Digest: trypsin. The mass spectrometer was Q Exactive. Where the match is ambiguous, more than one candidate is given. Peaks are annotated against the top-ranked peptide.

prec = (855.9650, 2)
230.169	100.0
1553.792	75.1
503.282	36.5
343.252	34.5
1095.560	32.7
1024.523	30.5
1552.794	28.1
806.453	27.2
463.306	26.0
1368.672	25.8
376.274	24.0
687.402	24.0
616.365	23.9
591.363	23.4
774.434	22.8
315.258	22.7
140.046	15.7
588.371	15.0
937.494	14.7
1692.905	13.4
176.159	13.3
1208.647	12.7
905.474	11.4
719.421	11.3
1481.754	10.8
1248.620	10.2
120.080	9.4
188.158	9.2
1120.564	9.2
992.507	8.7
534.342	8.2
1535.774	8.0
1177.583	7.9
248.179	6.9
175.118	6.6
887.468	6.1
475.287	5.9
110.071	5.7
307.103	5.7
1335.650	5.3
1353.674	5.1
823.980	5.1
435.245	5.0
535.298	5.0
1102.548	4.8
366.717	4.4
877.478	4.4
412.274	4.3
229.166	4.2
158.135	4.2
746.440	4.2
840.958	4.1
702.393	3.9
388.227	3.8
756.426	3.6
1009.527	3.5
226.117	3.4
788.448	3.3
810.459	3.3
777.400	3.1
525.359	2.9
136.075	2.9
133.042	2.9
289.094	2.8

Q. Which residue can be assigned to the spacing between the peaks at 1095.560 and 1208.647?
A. The separation is 113.087, consistent with leucine or isoleucine (L/I) at residue mass 113.084.

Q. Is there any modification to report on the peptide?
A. The answer is yes: a TMT 6/10/11-plex tag on the N-terminus, carbamidomethylation on C2 and a TMT 6/10/11-plex tag on K12.

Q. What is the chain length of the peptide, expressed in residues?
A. Peptide length = 12 residues.

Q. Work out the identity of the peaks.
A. 230.169 (tag ion), 503.282 (b2), 343.252 (b1), 1095.560 (y9), 1024.523 (y8), 806.453 (y6), 463.306 (y2), 1368.672 (y11), 376.274 (y1), 687.402 (b4), 616.365 (b3), 591.363 (y4), 774.434 (b5), 315.258 (a1), 588.371 (a3), 937.494 (y7), 1208.647 (y10), 905.474 (b6), 719.421 (y5), 1248.620 (b10), 1120.564 (b8), 992.507 (b7), 534.342 (y3), 1177.583 (b9), 887.468 (b6-H2O), 475.287 (a2), 1335.650 (b11), 1102.548 (b8-H2O), 877.478 (a6), 746.440 (a5), 702.393 (y5-NH3), 756.426 (b5-H2O), 788.448 (y6-H2O), 133.042 (immonium C(cam))

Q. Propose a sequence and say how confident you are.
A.
#1 (+229.16)-LC(+57.02)IASMSQGASK(+229.16): 0.99

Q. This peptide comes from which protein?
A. acyl-CoA oxidase (NEMVEDRAFT_v1g60573, A7SKL5), residues 235 to 246.

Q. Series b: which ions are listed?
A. b1, b2, b3, b4, b5, b6, b7, b8, b9, b10 and b11.

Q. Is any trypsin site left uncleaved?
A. Count: 0.

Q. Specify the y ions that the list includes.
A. y1, y2, y3, y4, y5, y6, y7, y8, y9, y10 and y11.